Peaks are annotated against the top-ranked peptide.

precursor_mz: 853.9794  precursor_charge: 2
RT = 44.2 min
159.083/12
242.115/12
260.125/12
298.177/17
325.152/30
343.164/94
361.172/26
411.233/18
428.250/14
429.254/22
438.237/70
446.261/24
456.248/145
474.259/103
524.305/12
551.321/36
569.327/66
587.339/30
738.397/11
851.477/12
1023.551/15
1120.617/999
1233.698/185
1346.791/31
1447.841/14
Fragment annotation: 738.40 = y5, 851.48 = y6, 1023.55 = y8, 1120.62 = y9, 1233.70 = y10, 1346.79 = y11, 1447.84 = y12, 260.13 = b3, 361.17 = b4, 474.26 = b5, 587.34 = b6, 242.12 = b3-H2O, 343.16 = b4-H2O, 456.25 = b5-H2O, 569.33 = b6-H2O, 446.26 = a5
Peptide matches:
1) SATTLIPTAIYWTIR [99%]
Mods: none
Precursor error: +2.3 ppm
Explained intensity: 88%
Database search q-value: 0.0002
From protein: Protein SIEVE ELEMENT OCCLUSION B (E6C27_scaffold501G001880, A0A5A7V141)
Order taken from the database: S1-T3, T8-A9, Y11-R15

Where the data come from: The origin of the sample is Cucumis melo var. momordica. Recorded for this sample: material: phloem sap extracellular vesicles. The peptides result from digestion with trypsin. The measurements were made on TripleTOF 5600.